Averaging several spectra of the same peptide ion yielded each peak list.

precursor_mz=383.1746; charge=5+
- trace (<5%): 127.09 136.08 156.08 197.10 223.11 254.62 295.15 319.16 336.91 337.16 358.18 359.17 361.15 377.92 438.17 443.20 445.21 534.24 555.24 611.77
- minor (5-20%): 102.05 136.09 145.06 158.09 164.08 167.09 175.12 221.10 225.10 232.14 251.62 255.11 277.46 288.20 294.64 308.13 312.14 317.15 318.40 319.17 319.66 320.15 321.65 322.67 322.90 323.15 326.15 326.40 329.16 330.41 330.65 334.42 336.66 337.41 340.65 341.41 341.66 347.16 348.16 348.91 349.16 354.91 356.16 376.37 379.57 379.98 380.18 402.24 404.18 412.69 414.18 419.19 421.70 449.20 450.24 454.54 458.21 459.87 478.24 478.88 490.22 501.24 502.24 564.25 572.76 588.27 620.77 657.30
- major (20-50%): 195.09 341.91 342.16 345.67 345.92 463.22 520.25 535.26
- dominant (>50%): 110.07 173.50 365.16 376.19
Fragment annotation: 175.12 [y_1]; 232.14 [y_2]; 319.17 [y_3]; 376.19 [y_4]; 463.22 [y_5]; 520.25 [y_6]; 657.30 [y_7]; 329.16 [y_7++]; 421.70 [y_9++]; 195.09 [b_2]; 564.25 [b_12++]; 419.19 [b_13+++]; 158.09 [y_1-NH3]; 358.18 [y_4-H2O]; 359.17 [y_4-NH3]; 445.21 [y_5-H2O]; 223.11 [y_5-H2O++]; 502.24 [y_6-H2O]; 251.62 [y_6-H2O++]; 320.15 [y_7-H2O++]; 412.69 [y_9-H2O++]; 555.24 [b_12-H2O++]; 167.09 [a_2]; 379.57 [precursor-H2O^5]; 110.07 [imm H]; 136.08 [imm Y]
First choice: HGSGLGHSSSYGQHGSGSGR
Posterior probability: 99%
Modified residues: none
Calculated mass: 1910.8368 Da
Explained intensity: 34%
Cleavages seen: 10 of 19
Residues whose order the peaks leave open: H1-G2, S3-Y11

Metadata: Origin (species): Homo sapiens. Spectra were acquired by HCD fragmentation.